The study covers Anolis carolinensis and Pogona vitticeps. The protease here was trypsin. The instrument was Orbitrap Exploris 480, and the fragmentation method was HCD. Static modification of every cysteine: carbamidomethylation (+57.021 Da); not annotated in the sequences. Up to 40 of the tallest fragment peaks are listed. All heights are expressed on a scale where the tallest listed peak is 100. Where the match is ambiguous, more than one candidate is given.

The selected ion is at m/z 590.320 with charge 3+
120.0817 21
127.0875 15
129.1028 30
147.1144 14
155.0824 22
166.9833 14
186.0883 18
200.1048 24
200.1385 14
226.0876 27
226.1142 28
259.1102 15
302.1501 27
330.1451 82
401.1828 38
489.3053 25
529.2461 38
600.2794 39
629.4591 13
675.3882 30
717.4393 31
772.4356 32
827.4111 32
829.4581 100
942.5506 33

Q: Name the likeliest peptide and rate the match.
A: [-17.0265]-QFAAQANIIGPWIQTK - secure

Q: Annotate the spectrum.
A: 147.11 y1; 489.31 y4; 675.39 y5; 772.44 y6; 829.46 y7; 942.55 y8; 259.11 b2; 330.15 b3; 401.18 b4; 529.25 b5; 600.28 b6; 827.41 b8; 129.10 y1-H2O; 302.15 a3; 127.09 GP-CO internal; 155.08 GP internal; 186.09 AN internal; 200.10 AQ internal; 120.08 F immonium

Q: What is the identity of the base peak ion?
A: m/z 829.4581 is due to y7, that is, the last 7 residues (GPWIQTK), charge 1+.